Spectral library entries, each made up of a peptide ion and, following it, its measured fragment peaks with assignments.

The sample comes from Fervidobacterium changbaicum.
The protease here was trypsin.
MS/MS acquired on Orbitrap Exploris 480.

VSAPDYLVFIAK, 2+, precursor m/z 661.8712
-----
120.081,"0.82" (F immonium)
129.102,"0.57" (y1-H2O)
130.086,"0.12" (y1-NH3)
136.075,"0.84" (Y immonium)
141.102,"0.14"
147.113,"0.25" (y1)
169.097,"0.37" (b2-H2O)
175.087,"0.15"
175.119,"0.31"
187.108,"0.20" (b2)
187.144,"0.13"
191.119,"0.25"
197.772,"0.12"
199.181,"0.17"
207.113,"0.17"
213.160,"0.15"
218.151,"0.14" (y2)
226.537,"1.00"
226.569,"0.83"
233.163,"0.15"
240.133,"0.21" (b3-H2O)
250.117,"0.30"
401.287,"0.16"
478.302,"0.21" (y4)
524.274,"0.19"
533.304,"0.49" (y9++)
564.352,"0.23"
597.443,"0.14"
690.456,"0.14" (y6)
695.389,"0.16"
696.389,"0.24"
735.373,"0.17" (internal-PDYLVF)
766.436,"0.13"
767.420,"0.20"
769.453,"0.13"
821.451,"0.14"
950.516,"0.16"
1047.551,"0.19"
1065.595,"0.21" (y9)
1066.596,"0.22" (y9 M+1)
-----
Confidence in the match: 0.99

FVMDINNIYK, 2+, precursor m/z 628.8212
-----
120.081,"1.00" (F immonium)
129.102,"0.16" (y1-H2O)
136.075,"0.25" (Y immonium)
143.118,"0.08"
147.112,"0.07" (y1)
163.519,"0.04"
173.129,"0.05"
175.119,"0.09"
183.149,"0.13"
187.107,"0.04"
191.082,"0.16"
201.122,"0.05"
211.144,"0.07"
219.149,"0.83" (a2)
226.120,"0.04"
226.541,"0.35"
226.573,"0.12"
229.092,"0.05" (internal-NN)
229.154,"0.17"
247.076,"0.04" (internal-MD)
247.144,"0.24" (b2)
310.175,"0.05" (y2)
322.153,"0.08"
342.175,"0.08" (internal-INN)
350.150,"0.04"
525.268,"0.04"
532.269,"0.04"
570.288,"0.05"
588.243,"0.10"
651.347,"0.10" (y5)
656.307,"0.04"
695.335,"0.09"
764.430,"0.09" (y6)
808.420,"0.05"
879.456,"0.16" (y7)
905.469,"0.31"
956.435,"0.07"
983.607,"0.05"
1010.494,"0.39" (y8)
1109.565,"0.05" (y9)
-----
Confidence in the match: 0.99

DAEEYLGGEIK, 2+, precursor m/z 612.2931
-----
120.081,"0.15"
129.102,"0.17" (y1-H2O)
130.086,"0.07" (y1-NH3)
131.118,"0.06"
133.043,"0.08"
136.075,"0.37" (Y immonium)
141.066,"0.08"
147.113,"0.18" (y1)
159.076,"1.00" (a2)
175.119,"0.10"
187.071,"0.86" (b2)
188.104,"0.06"
201.088,"0.08" (internal-AE)
216.097,"0.11"
226.553,"0.29"
229.154,"0.13"
231.098,"0.07" (internal-EE-CO)
241.082,"0.10" (internal-EE-H2O)
242.150,"0.06"
244.092,"0.16" (internal-GGE)
259.092,"0.23" (internal-EE)
260.198,"0.25" (y2)
316.114,"0.27" (b3)
357.176,"0.16" (internal-LGGE)
445.153,"0.14" (b4)
446.262,"0.08" (y4)
503.282,"0.72" (y5)
504.279,"0.14"
520.245,"0.07"
576.311,"0.10"
616.365,"0.45" (y6)
642.353,"0.07"
746.413,"0.13"
779.428,"0.51" (y7)
890.452,"0.12" (y8-H2O)
908.472,"0.48" (y8)
950.511,"0.06"
980.470,"0.09"
1007.529,"0.14"
1037.514,"0.20" (y9)
-----
Confidence in the match: 0.99

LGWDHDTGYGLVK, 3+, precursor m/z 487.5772
-----
120.081,"0.44"
129.102,"0.51" (y1-H2O)
130.086,"0.44" (y1-NH3)
132.102,"0.13"
136.076,"0.32" (Y immonium)
143.118,"0.15" (a2)
147.113,"0.52" (y1)
159.092,"0.19" (W immonium)
171.113,"0.19" (b2)
173.128,"0.31"
175.119,"0.11"
187.144,"0.42"
201.123,"0.11"
217.134,"0.10"
226.531,"0.32"
226.563,"1.00"
229.154,"0.12" (y2-NH3)
246.179,"0.24" (y2)
251.103,"0.16"
253.094,"0.12"
260.197,"0.09"
495.258,"0.23" (y9++)
546.300,"0.11"
552.765,"0.15" (y10++)
553.278,"0.11"
575.338,"0.12"
595.316,"0.12"
631.309,"0.27"
642.316,"0.10"
674.322,"0.25" (y12++)
728.297,"0.23"
737.421,"0.16" (y7)
743.371,"0.09"
759.432,"0.23"
852.440,"0.22" (y8)
932.344,"0.10"
989.387,"0.18"
990.378,"0.11"
1102.459,"0.21" (b10)
1104.513,"0.11" (y10)
-----
Confidence in the match: 0.99